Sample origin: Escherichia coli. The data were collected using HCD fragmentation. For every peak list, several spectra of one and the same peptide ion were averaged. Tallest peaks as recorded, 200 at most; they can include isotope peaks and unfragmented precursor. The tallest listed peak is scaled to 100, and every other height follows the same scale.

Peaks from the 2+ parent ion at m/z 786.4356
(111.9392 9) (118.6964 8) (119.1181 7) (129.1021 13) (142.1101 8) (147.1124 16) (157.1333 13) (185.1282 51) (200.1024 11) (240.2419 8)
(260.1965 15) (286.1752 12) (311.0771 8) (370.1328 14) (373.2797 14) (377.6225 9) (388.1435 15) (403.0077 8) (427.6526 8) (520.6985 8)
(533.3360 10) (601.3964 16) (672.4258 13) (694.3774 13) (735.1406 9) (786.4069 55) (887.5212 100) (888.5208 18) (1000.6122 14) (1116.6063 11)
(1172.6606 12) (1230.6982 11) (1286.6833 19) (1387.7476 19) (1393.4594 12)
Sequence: LATGGGDISQAEVLLK
Probability: 99%
Modified residues: none
Formula: C68H118N18O24
Calculated mass: 1570.8566 Da
Residues the ladder does not order: L1-A2, G6-D7, S9-Q10, E12-V13
Identified fragments:
- y(8), 887.5212
- b(2), 185.1282
- y(13), 1286.6833
- y(14), 1387.7476
- y(8) M+1, 888.5208
- y(5), 601.3964
- y(1), 147.1124
- y(2), 260.1965
- y(9), 1000.6122
- y(3), 373.2797
- y(1)-H2O, 129.1021
- y(6), 672.4258
- a(2), 157.1333
- y(14)^2, 694.3774
- b(3), 286.1752
- y(11), 1172.6606
- int QA, 200.1024